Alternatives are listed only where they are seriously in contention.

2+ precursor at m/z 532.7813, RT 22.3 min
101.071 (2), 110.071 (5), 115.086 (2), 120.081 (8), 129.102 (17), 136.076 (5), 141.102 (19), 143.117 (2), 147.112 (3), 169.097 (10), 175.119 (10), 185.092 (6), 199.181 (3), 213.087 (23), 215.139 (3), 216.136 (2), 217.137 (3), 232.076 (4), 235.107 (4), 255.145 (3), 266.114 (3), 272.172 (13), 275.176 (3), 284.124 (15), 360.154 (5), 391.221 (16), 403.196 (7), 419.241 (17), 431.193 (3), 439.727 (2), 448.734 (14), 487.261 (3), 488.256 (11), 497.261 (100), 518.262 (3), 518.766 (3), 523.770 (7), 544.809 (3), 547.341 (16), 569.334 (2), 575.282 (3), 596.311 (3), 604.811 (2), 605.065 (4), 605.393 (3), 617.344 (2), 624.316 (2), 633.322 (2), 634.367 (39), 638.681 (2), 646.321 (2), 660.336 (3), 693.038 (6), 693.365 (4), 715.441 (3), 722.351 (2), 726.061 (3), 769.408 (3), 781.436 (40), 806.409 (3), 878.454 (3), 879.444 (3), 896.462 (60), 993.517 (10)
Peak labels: 175.12 y1, 272.17 y2, 419.24 y3, 547.34 y4, 634.37 y5, 781.44 y6, 391.22 y6^2, 896.46 y7, 448.73 y7^2, 993.52 y8, 497.26 y8^2, 169.10 b2, 284.12 b3, 431.19 b4, 646.32 b6, 255.15 y2-NH3, 617.34 y5-NH3, 878.45 y7-H2O, 879.44 y7-NH3, 439.73 y7-H2O^2, 488.26 y8-H2O^2, 266.11 b3-H2O, 141.10 a2, 403.20 a4, 523.77 p-H2O^2, 185.09 int PD-CO, 213.09 int PD, 216.14 int SK, 235.11 int FS, 360.15 int PDF, 575.28 int PDFSK, 722.35 int PDFSKF, 120.08 imm(F)
What it could be:
- APDFSKFPR [0.99]
Mods: none
Chemical formula: C50H73N13O13
Precursor mass error: +2.8 ppm
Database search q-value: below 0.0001
Taxon: Akkermansia muciniphila
Measured neutral mass: 1063.548 Da

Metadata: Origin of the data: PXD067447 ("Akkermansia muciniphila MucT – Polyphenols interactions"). Species sampled: Akkermansia muciniphila ATCC BAA-835. The sample: strain: MucT (ATCC BAA-835); material: cells; medium: basal medium; treatment: vehicle control; time: 12 h. Proteins were cut into peptides with trypsin. Acquisition details: instrument Orbitrap Exploris 480, fragmentation HCD.